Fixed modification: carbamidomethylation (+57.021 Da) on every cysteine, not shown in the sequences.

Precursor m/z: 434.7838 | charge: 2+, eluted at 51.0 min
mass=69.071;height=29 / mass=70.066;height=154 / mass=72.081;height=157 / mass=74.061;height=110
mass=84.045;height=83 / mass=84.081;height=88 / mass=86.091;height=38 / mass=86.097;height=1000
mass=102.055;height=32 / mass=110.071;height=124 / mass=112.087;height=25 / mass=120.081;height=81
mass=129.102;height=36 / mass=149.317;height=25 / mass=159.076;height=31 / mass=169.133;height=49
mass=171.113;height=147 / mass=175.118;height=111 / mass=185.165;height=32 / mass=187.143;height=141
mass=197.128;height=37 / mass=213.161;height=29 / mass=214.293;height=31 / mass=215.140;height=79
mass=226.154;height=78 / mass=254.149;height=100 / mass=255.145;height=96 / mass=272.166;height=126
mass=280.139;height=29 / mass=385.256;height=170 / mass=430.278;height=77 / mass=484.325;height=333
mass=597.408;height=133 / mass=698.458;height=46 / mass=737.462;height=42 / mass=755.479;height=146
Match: IGTLVLPR
Posterior probability: 0.99
Mods: none | Chemical formula: C40H73N11O10 | Monoisotopic mass: 867.5542 Da | Observed mass: 867.553 Da | Residues whose order the peaks leave open: T3-L4, L6-P7
Peak annotations: 70.066 imm. P; 72.081 imm. V; 74.061 imm. T; 86.097 imm. L/I; 112.087 imm. R-NH3; 159.076 int. GT; 171.113 b2; 175.118 y1; 185.165 int. LV-CO; 187.143 int. TL-CO; 197.128 int. TL-H2O; 213.161 int. LV; 215.140 int. TL; 254.149 b3-H2O; 255.145 y2-NH3; 385.256 y3; 484.325 y4; 698.458 y6; 737.462 y7-H2O; 755.479 y7

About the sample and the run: Origin (species): Microbacterium sp. Recorded for this sample: strain: HG3. Proteolytic enzyme: trypsin. Instrument | Q Exactive HF.